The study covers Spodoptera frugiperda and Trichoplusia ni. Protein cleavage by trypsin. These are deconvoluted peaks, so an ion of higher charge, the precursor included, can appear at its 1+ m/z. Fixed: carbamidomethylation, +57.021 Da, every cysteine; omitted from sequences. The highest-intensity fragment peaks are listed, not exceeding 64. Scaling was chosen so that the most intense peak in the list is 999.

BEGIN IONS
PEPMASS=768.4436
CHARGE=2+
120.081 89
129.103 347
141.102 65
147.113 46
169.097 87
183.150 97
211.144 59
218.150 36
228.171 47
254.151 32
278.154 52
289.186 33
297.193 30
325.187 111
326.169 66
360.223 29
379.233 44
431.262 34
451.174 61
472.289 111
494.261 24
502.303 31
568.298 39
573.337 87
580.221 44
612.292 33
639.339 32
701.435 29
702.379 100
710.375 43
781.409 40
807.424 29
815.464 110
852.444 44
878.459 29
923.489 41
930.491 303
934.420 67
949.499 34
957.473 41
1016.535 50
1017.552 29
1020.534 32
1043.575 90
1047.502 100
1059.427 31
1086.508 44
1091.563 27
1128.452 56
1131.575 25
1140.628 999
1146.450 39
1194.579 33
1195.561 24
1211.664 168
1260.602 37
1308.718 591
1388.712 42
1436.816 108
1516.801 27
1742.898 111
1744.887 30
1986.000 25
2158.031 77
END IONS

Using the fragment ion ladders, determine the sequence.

Precursor m/z = 768.4436, charge = 2+, neutral mass = 1534.873 Da.

The y ions, taken from the C-terminus, build up from water plus a proton (19.018):
y1 147.113: +128.095 = K
y2 218.150: +71.037 = A
y3 289.186: +71.036 = A
y4 360.223: +71.037 = A
y5 431.262: +71.039 = A
y6 502.303: +71.041 = A
y7 573.337: +71.034 = A
y8 702.379: +129.042 = E
y9 815.464: +113.085 = L/I
y10 930.491: +115.027 = D
y11 1043.575: +113.084 = L/I
y12 1140.628: +97.053 = P
y13 1211.664: +71.036 = A
y14 1308.718: +97.054 = P
y15 1436.816: +128.098 = K
Delta (MH+ - last y): 99.06 = V

The matched sequence, VKPAPIDLEAAAAAAK, has a theoretical mass of 1534.872 Da. Telling L from I takes more than these masses.

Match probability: 0.99
Fragment ions:
129.103	y1-H2O+
141.102	internal PA-CO
147.113	y1+
169.097	internal PA
211.144	b2-NH3+
218.150	y2+
228.171	b2+
289.186	y3+
297.193	internal KPA
326.169	internal PID
360.223	y4+
379.233	b4-NH3+
431.262	y5+
494.261	internal PAPID
502.303	y6+
568.298	internal PIDLE
573.337	y7+
639.339	internal PIDLEA
702.379	y8+
815.464	y9+
930.491	y10+
1043.575	y11+
1140.628	y12+
1211.664	y13+
1308.718	y14+
1436.816	y15+